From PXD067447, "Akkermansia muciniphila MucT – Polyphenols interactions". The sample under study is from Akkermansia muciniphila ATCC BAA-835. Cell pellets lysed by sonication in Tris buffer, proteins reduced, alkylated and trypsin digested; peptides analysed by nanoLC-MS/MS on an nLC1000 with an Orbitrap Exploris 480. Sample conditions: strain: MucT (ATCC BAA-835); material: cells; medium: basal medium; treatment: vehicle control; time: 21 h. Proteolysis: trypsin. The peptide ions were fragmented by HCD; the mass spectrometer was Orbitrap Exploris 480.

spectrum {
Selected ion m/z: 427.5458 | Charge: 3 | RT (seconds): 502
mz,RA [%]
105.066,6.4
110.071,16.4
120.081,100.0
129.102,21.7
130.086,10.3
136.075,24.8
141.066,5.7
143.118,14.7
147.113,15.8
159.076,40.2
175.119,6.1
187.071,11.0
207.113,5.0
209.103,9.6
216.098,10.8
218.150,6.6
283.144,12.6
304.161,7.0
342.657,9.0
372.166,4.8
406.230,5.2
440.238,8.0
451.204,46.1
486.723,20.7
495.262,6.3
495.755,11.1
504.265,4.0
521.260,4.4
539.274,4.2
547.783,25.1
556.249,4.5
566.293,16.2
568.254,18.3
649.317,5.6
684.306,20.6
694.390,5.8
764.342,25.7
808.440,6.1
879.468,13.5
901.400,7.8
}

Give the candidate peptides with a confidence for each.
DASQANKGFNTK (prob. 0.99)

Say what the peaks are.
imm F = 120.081, y1-H2O = 129.102, y1-NH3 = 130.086, y1 = 147.113, a2 = 159.076, b2 = 187.071, SQ internal = 216.098, y8²⁺ = 440.238, y9-H2O²⁺ = 495.262, y9-NH3²⁺ = 495.755, y9²⁺ = 504.265, y10-NH3²⁺ = 539.274, y10²⁺ = 547.783, y5 = 566.293, y6 = 694.390, y8 = 879.468
Probably mixed in: FYAHDENSTAK (3+), giving y2 = 218.150, y4 = 406.230, y6 = 649.317, y7 = 764.342, y8 = 901.400